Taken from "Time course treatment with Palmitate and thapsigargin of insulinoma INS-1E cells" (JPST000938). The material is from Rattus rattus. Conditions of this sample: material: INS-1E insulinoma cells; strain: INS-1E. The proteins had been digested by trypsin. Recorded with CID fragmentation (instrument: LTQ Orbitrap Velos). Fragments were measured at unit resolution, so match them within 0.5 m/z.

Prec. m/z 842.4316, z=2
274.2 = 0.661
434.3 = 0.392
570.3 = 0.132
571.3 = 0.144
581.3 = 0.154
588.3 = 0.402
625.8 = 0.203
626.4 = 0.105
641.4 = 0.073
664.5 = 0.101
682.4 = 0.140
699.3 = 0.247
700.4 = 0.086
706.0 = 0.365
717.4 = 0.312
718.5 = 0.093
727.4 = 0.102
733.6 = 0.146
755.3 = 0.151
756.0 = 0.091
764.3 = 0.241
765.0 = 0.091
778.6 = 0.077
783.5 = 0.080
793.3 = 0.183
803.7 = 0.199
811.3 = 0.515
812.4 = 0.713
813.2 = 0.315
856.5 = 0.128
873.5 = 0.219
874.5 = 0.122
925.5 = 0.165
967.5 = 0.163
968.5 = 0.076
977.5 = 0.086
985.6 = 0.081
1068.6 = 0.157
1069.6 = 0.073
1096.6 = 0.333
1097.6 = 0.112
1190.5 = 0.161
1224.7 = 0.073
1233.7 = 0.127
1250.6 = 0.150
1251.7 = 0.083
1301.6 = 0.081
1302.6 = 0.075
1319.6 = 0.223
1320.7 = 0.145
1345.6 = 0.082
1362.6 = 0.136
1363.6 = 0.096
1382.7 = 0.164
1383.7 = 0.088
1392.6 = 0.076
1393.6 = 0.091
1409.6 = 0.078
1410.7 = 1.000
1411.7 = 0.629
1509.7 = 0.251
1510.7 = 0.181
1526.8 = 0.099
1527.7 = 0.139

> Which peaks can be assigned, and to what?
274.2 is y2 +VR, 588.3 is y5 +QGE, 717.4 is y6 +E, 873.5 is y7 +R, 1250.6 is y10 +FTE, 625.8 is y10++, 434.3 is b1 +(itraq8)-E, 581.3 is b2 +F, 682.4 is b3 +T, 811.3 is b4 +E, 967.5 is b5 +R, 1096.6 is b6 +E, 1224.7 is b7 +Q, 641.4 is b8++ +G, 1410.7 is b9 +E, 706.0 is b9++, 1509.7 is b10 +V, 570.3 is y5-H2O, 571.3 is y5-NH3, 699.3 is y6-H2O, 664.5 is b3-H2O, 1392.6 is b9-H2O, 1393.6 is b9-NH3, 783.5 is a4, 1068.6 is a6, 1382.7 is a9, 718.5 is y6 isotope, 874.5 is y7 isotope, 968.5 is b5 isotope, 1097.6 is b6 isotope, 1251.7 is y10 isotope, 1411.7 is b9 isotope, 1510.7 is b10 isotope

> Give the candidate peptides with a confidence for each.
#1 (itraq8)-EFTEREQGEVR (confidence 99%)

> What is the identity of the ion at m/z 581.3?
m/z 581.3 = b2; the first 2 residues (EF), charge 1+.

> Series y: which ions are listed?
y2, y5, y6, y7 and y10.

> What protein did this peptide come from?
Ubiquitin carboxyl-terminal hydrolase isozyme L1 (Uchl1, Q00981, Rattus norvegicus), residues 203 to 213.